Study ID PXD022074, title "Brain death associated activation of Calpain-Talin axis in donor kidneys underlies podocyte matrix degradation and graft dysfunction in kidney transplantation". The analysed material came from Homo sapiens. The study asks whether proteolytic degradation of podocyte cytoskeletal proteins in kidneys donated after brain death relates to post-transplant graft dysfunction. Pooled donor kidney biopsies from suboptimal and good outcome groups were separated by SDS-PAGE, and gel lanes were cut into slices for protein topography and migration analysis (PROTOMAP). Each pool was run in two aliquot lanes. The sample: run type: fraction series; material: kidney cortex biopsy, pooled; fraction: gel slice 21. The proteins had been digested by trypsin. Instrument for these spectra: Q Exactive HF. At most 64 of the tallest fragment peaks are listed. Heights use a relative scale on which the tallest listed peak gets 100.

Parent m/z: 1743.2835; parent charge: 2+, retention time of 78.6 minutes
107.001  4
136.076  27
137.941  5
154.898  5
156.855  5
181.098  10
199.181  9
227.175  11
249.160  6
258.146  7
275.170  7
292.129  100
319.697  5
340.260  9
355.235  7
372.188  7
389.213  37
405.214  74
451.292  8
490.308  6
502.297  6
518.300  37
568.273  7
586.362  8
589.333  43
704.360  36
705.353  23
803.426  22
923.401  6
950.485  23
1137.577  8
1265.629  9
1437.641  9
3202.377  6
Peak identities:
275.170	y2 +QK
389.213	y3 +N
502.297	y4 +L
589.333	y5 +S
704.360	y6 +D
803.426	y7 +V
950.485	y8 +F
1265.629	y10 +EW
1437.641	y12 +GD
292.129	b2 +YQ
405.214	b3 +I
518.300	b4 +L
258.146	y2-NH3
372.188	y3-NH3
199.181	IL-CO internal
227.175	IL internal
340.260	ILL internal
355.235	QIL internal
136.076	imm. Y
Likeliest peptide: YQILLYNGDVDMAC(cam)NFMGDEWFVDSLNQK (strong, 90%)
Formula: C155H225N37O49S3; Theoretical neutral mass: 3484.5414 Da; Mass error: +3.2 ppm; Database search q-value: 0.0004; Protein's organism: Homo sapiens; Stretches of unproven order: Y1-Q2, L5-M17, G18-D19, E20-W21, Q28-K29